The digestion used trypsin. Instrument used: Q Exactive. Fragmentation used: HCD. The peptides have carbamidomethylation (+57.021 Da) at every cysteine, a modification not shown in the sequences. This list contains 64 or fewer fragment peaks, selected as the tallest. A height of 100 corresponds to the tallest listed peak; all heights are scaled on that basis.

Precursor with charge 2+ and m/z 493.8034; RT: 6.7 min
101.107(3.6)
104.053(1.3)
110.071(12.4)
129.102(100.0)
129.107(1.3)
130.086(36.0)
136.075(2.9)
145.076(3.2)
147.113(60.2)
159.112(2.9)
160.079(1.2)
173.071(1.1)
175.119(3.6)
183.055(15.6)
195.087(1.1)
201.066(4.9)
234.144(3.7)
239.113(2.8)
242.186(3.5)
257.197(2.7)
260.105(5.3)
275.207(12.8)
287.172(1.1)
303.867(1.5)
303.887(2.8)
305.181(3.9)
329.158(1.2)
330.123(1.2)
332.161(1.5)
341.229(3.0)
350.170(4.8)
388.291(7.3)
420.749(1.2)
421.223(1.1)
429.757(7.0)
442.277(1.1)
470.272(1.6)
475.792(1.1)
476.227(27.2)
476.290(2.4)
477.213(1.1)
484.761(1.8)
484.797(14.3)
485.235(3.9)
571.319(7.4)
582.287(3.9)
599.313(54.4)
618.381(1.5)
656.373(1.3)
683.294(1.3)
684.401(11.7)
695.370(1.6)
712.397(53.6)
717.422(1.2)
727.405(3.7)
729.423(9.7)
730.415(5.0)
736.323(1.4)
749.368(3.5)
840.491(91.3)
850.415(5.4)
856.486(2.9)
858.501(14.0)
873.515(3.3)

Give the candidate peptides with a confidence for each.
IAREEIKK (prob. 99%)

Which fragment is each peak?
mz,ion
147.113,y1
275.207,y2
388.291,y3
873.515,y7
341.229,b3
470.272,b4
599.313,b5
712.397,b6
840.491,b7
420.749,b7^2
129.102,y1-18
130.086,y1-17
257.197,y2-18
856.486,y7-17
582.287,b5-17
695.370,b6-17
442.277,a4
571.319,a5
684.401,a6
484.797,precursor-18^2
242.186,internal IK
101.107,Imm-K

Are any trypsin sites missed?
2 skipped, after R3 and K7.

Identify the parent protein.
Cytochrome c oxidase assembly protein COX20, mitochondrial (COX20, Q5RI15), residues 90 to 97.

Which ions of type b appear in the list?
b3, b4, b5, b6 and b7.

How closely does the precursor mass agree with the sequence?
+0.2 ppm, based on a calculated m/z of 493.8033.